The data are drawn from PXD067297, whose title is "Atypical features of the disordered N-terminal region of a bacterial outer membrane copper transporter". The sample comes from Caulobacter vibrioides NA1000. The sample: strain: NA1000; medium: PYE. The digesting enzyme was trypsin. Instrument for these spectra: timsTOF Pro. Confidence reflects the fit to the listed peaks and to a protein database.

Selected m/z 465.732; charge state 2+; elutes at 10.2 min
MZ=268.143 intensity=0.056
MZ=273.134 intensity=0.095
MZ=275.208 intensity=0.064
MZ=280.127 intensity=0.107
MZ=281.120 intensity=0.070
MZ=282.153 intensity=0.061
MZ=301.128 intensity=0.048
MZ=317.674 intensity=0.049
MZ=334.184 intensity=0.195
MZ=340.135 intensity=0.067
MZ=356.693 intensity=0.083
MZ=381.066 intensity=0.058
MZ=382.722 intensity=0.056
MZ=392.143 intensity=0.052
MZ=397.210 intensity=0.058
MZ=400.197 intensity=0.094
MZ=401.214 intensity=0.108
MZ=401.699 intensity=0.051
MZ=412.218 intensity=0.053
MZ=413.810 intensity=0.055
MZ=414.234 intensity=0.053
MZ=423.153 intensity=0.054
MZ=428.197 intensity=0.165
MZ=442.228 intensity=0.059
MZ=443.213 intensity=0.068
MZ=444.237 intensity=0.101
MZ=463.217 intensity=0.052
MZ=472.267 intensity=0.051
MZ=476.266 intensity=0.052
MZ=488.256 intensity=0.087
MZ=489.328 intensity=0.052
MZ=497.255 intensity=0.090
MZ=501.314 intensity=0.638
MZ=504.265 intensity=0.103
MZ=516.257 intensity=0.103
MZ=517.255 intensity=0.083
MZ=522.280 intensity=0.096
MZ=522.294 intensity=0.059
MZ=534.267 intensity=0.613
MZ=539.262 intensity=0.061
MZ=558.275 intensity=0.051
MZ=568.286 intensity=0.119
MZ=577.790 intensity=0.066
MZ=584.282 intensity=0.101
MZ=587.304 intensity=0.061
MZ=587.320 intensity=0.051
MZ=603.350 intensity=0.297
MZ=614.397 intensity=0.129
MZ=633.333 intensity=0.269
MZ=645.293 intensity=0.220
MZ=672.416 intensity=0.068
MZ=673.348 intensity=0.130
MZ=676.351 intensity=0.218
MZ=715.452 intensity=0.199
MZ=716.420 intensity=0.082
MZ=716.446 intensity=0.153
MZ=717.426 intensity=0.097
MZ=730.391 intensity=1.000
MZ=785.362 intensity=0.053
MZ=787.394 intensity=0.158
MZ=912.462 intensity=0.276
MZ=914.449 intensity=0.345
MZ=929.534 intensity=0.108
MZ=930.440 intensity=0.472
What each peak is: 633.333 y5, 730.391 y6 +P, 401.214 y7^2+ +A, 397.210 b4, 534.267 b5 +H, 356.693 y6-H2O^2+, 280.127 b3-H2O, 516.257 b5-H2O, 400.197 int. VHY, 584.282 int. PVHYS
Peptide: EAPVHYSK
How sure: high
Modified residues: none
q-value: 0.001
Protein match: Cytochrome p450 (CCNA_00061, A0A0H3C2M5)